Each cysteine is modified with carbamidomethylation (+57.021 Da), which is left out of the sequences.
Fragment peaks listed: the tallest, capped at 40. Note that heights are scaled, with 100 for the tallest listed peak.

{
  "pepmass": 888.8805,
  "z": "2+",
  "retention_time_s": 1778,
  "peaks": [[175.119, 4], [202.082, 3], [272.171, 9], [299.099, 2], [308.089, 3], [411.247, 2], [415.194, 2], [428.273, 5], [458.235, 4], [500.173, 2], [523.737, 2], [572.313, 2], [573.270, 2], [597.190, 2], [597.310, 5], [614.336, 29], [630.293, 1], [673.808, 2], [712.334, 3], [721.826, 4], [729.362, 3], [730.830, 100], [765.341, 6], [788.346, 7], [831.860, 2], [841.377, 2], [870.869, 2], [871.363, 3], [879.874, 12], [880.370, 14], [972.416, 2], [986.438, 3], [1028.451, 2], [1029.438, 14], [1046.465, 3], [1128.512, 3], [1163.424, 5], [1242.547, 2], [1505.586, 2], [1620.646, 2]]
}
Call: GGSN[Deamidated]GGSNVGMEDGERPR [confident, 99%]
Chemical formula: C67H109N25O30S | Share of listed intensity explained: 90% | Cleavages seen: 12 of 17 | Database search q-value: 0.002 | Protein's organism: Homo sapiens | Observed mass: 1775.746 Da
Identified fragments:
y1	175.119
y2	272.171
y3	428.273
y5	614.336
y6	729.362
y9	1046.465
y9++	523.737
y10++	573.270
y11++	630.293
y12++	673.808
y14++	730.830
y15++	788.346
y16++	831.860
b3	202.082
b13	1163.424
b16	1505.586
y3-NH3	411.247
y5-NH3	597.310
y6-NH3	712.334
y7-NH3	841.377
y8-NH3	972.416
y9-H2O	1028.451
y9-NH3	1029.438
y10-NH3	1128.512
y11-NH3	1242.547
y14-H2O++	721.826
b4-H2O	299.099
b7-H2O	500.173
precursor-H2O++	879.874
precursor-NH3++	880.370

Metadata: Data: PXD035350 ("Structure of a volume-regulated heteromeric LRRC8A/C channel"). Species listed for the study: Homo sapiens and Mus musculus. Proteolysis: trypsin. Mass spectrometer: Orbitrap Exploris 480.